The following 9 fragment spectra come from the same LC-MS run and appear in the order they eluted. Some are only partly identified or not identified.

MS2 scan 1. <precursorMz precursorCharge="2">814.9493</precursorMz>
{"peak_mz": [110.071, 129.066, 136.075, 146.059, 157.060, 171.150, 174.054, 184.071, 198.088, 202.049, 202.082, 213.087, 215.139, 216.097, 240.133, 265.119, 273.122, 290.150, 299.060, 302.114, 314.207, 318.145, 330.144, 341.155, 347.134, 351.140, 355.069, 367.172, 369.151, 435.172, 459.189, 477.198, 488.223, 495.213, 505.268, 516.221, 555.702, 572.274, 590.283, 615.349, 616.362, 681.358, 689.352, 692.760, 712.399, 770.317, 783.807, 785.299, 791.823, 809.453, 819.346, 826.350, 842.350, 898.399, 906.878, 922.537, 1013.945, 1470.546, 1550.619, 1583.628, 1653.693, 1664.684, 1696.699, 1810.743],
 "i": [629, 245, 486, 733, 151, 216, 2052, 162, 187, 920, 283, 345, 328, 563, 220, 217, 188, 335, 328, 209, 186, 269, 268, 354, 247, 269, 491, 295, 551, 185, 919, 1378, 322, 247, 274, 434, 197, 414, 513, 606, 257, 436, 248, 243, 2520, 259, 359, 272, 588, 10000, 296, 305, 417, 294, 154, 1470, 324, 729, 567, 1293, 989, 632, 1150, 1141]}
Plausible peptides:
1. ETYTIVIPPPNVTGK: very likely, 90%
Chemical formula: C75H121N17O23
Residues whose order the peaks leave open: E1-T4, I5-V6, P10-K15
Assigned peaks:
615.349  y6+
712.399  y7+
809.453  y8+
922.537  y9+
495.213  b4+
213.087  b2-H2O+
477.198  b4-H2O+
590.283  b5-H2O+
689.352  b6-H2O+
215.139  internal TI
265.119  internal TY
314.207  internal TIV
136.075  Y immonium

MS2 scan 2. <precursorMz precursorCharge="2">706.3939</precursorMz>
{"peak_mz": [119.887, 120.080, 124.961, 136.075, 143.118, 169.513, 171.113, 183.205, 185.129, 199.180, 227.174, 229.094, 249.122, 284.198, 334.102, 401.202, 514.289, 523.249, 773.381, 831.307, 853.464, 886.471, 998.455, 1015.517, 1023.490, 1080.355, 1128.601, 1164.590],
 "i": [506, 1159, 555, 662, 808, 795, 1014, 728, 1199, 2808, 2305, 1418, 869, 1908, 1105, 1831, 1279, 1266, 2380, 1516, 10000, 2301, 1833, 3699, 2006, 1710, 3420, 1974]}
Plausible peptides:
1. IAVIEIDEGSIPR: very likely, 90%
Chemical formula: C62H106N16O21
Residues whose order the peaks leave open: I1-A2, D7-R13
Assigned peaks:
773.381  y7+
886.471  y8+
1015.517  y9+
1128.601  y10+
185.129  b2+
284.198  b3+

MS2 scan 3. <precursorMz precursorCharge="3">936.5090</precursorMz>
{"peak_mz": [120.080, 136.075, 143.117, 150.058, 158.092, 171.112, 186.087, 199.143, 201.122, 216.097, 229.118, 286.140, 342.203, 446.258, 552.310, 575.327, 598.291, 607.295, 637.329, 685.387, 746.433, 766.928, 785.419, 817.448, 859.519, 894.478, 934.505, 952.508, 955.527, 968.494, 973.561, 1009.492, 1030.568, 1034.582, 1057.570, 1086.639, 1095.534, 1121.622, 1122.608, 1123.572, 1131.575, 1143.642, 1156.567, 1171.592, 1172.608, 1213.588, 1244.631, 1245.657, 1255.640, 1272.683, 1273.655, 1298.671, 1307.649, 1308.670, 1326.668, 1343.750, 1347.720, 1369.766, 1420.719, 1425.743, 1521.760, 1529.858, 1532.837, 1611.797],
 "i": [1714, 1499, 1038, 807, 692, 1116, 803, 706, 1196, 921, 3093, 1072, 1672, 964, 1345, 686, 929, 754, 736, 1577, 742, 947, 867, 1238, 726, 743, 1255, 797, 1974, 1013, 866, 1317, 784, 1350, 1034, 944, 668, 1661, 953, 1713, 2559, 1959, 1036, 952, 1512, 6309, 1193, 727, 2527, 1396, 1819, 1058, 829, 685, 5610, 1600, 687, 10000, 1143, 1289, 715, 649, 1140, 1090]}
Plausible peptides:
1. VAQEVKPTDYLVTELSSFQLLGIEK: very likely, 90%
Chemical formula: C128H207N29O41
Residues whose order the peaks leave open: V1-A2, Q3-D9, V12-L15, S17-L21, G22-K25
Assigned peaks:
446.258  y4+
1034.582  y9+
1121.622  y10+
171.112  b2+
968.494  b9+
1131.575  b10+
1244.631  b11+
552.310  y10-H2O++
1326.668  b12-NH3+
1172.608  b21-H2O++
143.117  a2+
120.080  F immonium
136.075  Y immonium

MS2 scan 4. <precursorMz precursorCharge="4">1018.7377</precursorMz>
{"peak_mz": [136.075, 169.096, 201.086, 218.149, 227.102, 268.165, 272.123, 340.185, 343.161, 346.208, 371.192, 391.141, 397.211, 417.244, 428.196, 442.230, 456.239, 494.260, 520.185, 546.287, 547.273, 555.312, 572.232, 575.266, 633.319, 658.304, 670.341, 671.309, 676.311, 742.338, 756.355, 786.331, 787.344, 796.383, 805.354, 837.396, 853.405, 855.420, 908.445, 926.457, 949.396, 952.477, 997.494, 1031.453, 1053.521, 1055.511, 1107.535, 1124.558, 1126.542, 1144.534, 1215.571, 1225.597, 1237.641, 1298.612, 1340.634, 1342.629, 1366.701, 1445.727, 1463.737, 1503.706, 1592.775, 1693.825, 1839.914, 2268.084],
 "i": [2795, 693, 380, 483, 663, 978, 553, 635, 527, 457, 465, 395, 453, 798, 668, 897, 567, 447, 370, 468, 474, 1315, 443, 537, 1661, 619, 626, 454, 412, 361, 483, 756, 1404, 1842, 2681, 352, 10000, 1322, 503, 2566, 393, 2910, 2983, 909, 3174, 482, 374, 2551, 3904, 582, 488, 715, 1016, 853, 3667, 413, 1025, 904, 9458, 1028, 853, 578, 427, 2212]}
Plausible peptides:
1. VAAEAIDGQAAEVDYIGMPAVC(+57.02)FTEPELATVGYSEAQAK: near certain, 99%
Chemical formula: C178H275N43O62S2
Residues whose order the peaks leave open: V1-E4, G8-Q9, I16-M18, P19-F23, P26-E27, A38-K39
Assigned peaks:
218.149  y2+
346.208  y3+
417.244  y4+
546.287  y5+
633.319  y6+
796.383  y7+
853.405  y8+
952.477  y9+
1053.521  y10+
1124.558  y11+
1237.641  y12+
1463.737  y14+
1592.775  y15+
1693.825  y16+
2268.084  y21+
371.192  b4+
442.230  b5+
555.312  b6+
670.341  b7+
855.420  b9+
926.457  b10+
997.494  b11+
1126.542  b12+
1225.597  b13+
1340.634  b14+
1503.706  b15+
1107.535  y11-NH3+
1445.727  y14-H2O+
908.445  b10-H2O+
169.096  internal PA
201.086  internal AE
227.102  internal EP
268.165  internal PAV
272.123  internal AAE
340.185  internal PEL
343.161  internal AAEA
428.196  internal PAVC(+57.02)
575.266  internal PAVC(+57.02)F
676.311  internal PAVC(+57.02)FT
136.075  Y immonium

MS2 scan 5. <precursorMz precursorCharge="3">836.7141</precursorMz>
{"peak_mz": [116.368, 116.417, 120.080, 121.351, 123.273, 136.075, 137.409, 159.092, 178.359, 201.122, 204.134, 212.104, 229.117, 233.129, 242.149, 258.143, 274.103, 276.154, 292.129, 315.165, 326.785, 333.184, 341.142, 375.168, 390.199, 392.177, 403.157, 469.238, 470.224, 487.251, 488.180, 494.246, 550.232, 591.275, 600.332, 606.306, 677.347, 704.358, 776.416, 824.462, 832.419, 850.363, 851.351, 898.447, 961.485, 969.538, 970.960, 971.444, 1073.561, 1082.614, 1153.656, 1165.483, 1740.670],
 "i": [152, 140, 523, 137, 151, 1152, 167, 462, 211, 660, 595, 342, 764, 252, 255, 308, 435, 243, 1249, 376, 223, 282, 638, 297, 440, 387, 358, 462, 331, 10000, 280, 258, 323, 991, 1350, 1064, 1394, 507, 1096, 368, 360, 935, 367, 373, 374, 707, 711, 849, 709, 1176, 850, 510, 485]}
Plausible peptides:
1. GDTFFPPYTFEDWEVASSVEGK: very likely, 90%
Chemical formula: C117H158N24O38
Residues whose order the peaks leave open: G1-T3, P6-E14, S17-E20, G21-K22
Assigned peaks:
204.134  y2+
606.306  y6+
677.347  y7+
776.416  y8+
970.960  y17++
274.103  b3+
315.165  y3-H2O+
403.157  b4-H2O+
550.232  b5-H2O+
258.143  internal VAS
120.080  F immonium
136.075  Y immonium
159.092  W immonium
Likely also present: DIYQALQQLIPNEK (2+), giving b2+ 229.117, y2+ 276.154, y3+ 390.199, y4+ 487.251, b5+ 591.275, y5+ 600.332, b6+ 704.358, b7+ 832.419, y8+ 969.538, b9+ 1073.561, y9+ 1082.614, y10+ 1153.656

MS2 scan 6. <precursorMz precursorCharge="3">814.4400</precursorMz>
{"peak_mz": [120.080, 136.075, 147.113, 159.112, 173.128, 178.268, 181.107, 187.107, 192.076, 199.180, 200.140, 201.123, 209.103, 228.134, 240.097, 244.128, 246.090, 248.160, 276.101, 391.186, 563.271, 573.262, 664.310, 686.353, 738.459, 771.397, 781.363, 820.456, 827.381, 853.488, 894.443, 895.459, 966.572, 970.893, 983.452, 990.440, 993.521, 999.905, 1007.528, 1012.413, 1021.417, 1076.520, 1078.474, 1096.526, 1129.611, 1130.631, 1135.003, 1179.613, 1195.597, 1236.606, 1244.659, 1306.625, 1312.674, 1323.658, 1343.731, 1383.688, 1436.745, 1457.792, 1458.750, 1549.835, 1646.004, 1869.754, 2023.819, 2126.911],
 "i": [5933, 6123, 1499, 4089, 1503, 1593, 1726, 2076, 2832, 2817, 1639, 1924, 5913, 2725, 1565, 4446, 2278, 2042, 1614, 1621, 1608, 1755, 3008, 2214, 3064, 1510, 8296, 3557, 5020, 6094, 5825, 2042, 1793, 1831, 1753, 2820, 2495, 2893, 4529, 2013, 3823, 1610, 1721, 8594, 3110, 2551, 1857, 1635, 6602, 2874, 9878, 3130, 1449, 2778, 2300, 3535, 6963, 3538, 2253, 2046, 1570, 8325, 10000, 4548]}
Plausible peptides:
1. SVEQSLINLNVDYLDSLLIHR: very likely, 90%
Chemical formula: C108H177N29O35
Residues whose order the peaks leave open: S1-V2, E3-N10, S16-R21
Assigned peaks:
738.459  y6+
853.488  y7+
966.572  y8+
1244.659  y10+
1343.731  y11+
187.107  b2+
1312.674  b12+
159.112  a2+
136.075  Y immonium

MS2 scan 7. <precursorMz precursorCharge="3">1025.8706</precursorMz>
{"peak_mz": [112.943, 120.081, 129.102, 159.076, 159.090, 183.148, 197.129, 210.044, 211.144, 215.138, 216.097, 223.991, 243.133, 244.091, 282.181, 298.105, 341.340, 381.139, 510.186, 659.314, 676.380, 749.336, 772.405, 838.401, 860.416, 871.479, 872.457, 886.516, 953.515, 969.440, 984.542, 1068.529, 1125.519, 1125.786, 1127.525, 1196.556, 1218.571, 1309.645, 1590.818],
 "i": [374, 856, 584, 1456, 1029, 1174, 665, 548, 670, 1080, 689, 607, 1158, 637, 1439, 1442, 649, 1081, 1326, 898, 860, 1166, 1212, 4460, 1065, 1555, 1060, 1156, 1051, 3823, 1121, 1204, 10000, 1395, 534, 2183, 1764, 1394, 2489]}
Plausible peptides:
1. ELLTSDIVITNGQTPIALAGVMGGDFSEVK: very likely, 90%
Chemical formula: C135H223N33O46S
Residues whose order the peaks leave open: E1-L2, L3-D6, T10-T14, P15-A17, G20-V21, G23-K30
Assigned peaks:
838.401  y8+
969.440  y9+
1125.519  y11+
1196.556  y12+
1309.645  y13+
1590.818  y16+
243.133  b2+
659.314  b6+
772.405  b7+
871.479  b8+
984.542  b9+
129.102  y1-H2O+
215.138  a2+
183.148  internal PI-CO
211.144  internal PI
216.097  internal TN
282.181  internal PIA
120.081  F immonium

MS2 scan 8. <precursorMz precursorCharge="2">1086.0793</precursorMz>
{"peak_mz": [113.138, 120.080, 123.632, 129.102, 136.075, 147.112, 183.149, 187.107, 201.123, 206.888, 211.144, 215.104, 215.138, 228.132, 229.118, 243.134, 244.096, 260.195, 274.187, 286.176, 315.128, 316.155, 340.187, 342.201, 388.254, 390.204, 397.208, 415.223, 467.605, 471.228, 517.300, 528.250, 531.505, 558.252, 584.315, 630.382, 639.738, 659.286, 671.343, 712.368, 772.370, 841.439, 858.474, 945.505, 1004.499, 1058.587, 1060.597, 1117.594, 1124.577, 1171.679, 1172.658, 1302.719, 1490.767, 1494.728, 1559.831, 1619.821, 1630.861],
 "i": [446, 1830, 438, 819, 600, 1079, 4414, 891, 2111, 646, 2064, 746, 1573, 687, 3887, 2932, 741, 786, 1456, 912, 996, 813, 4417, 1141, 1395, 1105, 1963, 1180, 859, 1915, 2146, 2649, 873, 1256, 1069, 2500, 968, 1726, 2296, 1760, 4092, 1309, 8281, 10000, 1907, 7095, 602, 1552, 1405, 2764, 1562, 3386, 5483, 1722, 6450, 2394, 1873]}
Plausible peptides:
1. VELPIEGMMLISPMLELQK: near certain, 99%
Chemical formula: C97H167N21O28S3
Residues whose order the peaks leave open: V1-E2, P4-I5, G7-M8, P13-M14, L17-Q18
Assigned peaks:
147.112  y1+
388.254  y3+
517.300  y4+
630.382  y5+
858.474  y7+
945.505  y8+
1058.587  y9+
1171.679  y10+
1302.719  y11+
1490.767  y13+
1619.821  y14+
229.118  b2+
342.201  b3+
129.102  y1-H2O+
841.439  y7-NH3+
201.123  a2+
183.149  internal LP-CO
211.144  internal LP
215.138  internal EL-CO
243.134  internal EL
340.187  internal ELP
397.208  internal PIEG
471.228  internal PMLE
528.250  internal PIEGM
659.286  internal PIEGMM
712.368  internal PMLELQ

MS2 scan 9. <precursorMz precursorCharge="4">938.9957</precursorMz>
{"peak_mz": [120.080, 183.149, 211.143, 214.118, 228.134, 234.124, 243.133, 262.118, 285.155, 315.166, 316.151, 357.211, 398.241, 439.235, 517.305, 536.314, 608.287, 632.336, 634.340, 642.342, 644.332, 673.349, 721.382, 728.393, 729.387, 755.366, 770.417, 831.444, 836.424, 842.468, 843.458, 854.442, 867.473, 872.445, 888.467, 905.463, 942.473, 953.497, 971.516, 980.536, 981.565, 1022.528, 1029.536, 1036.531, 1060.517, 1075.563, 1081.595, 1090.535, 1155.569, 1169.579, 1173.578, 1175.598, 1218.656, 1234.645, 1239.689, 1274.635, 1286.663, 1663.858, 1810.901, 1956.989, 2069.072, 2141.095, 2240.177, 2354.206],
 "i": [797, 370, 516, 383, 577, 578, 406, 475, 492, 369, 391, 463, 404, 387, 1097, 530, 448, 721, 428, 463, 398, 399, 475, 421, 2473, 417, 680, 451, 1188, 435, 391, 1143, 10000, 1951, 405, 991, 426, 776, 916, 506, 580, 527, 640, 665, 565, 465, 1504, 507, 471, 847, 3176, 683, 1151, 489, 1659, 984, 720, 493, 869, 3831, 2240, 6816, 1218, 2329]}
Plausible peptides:
1. GAGSLATGSAVVSDLLNVALFFESDLHTLPPHFELK: toss-up, 45%
2. GAGSLATGSAVVSDLLNVALFFESDLHTLPPHFEIK: toss-up, 45%
These differ only by I and L, which have the same mass.
Assigned peaks (top candidate):
536.314  y4+
770.417  y6+
867.473  y7+
1081.595  y9+
1218.656  y10+
905.463  y15++
1956.989  y16+
2141.095  y18+
2240.177  y19+
2354.206  y20+
872.445  b11+
971.516  b12+
1173.578  b14+
1286.663  b15+
439.235  b6-H2O+
755.366  b10-H2O+
854.442  b11-H2O+
953.497  b12-H2O+
1155.569  b14-H2O+
183.149  internal LP-CO
211.143  internal LP
214.118  internal NV
228.134  internal LN
243.133  internal EL
285.155  internal NVA
315.166  internal GSAV
316.151  internal SDL
357.211  internal SAVV
398.241  internal LNVA
608.287  internal PPHFE
120.080  F immonium

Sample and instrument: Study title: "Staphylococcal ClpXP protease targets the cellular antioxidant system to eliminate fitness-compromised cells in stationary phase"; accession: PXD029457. Taxonomy: Staphylococcus aureus. Protease used: trypsin. MS/MS acquired on Orbitrap Fusion Lumos.